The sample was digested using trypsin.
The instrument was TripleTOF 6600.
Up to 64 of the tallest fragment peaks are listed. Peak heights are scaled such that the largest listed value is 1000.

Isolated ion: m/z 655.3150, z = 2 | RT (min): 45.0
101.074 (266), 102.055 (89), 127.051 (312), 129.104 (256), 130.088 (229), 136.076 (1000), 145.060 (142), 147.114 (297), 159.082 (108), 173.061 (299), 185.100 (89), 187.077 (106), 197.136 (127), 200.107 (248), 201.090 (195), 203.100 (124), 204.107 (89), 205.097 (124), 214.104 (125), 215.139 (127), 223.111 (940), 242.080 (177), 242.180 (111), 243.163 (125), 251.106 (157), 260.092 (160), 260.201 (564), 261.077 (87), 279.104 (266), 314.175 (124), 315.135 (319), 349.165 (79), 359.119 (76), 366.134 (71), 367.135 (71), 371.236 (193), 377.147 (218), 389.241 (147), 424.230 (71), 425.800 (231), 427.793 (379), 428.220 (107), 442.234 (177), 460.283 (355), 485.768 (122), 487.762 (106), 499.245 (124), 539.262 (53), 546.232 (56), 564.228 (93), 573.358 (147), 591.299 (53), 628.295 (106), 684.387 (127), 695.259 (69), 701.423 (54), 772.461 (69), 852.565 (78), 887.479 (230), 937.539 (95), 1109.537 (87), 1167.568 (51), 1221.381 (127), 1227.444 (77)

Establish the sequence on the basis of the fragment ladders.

The precursor's neutral mass is 1308.615 Da, given m/z 655.3150 and charge 2+.

Beginning at water plus a proton (19.018), read the y ions from the C-terminus:
y1 147.114: +128.096 = K
y2 260.201: +113.087 = L/I
y3 389.241: +129.040 = E
y4 460.283: +71.042 = A
y5 573.358: +113.075 = L/I
y6 701.423: +128.065 = Q
y7 772.461: +71.038 = A
y8 887.479: +115.018 = D
From the last y ion to the whole peptide (MH+): 422.14 = residues left unassigned

What the steps support is <422.14>DAQLAELK; they leave the rest open. Leu and Ile weigh the same, so both are written L.

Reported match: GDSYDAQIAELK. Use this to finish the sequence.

GDSY weighs 422.144, for the gap of 422.14.
The peptide's calculated mass is 1308.620 Da.

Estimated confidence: very high
Interpreted peaks: 102.055 -> E immonium | 129.104 -> y1-H2O | 130.088 -> y1-NH3 | 136.076 -> Y immonium | 145.060 -> a2 | 147.114 -> y1 | 242.080 -> b3-H2O | 260.092 -> b3 | 260.201 -> y2 | 314.175 -> IAE internal | 366.134 -> DSY internal | 371.236 -> y3-H2O | 389.241 -> y3 | 428.220 -> DAQI internal | 442.234 -> QIAE internal | 460.283 -> y4 | 573.358 -> y5 | 684.387 -> y6-NH3 | 701.423 -> y6 | 772.461 -> y7 | 887.479 -> y8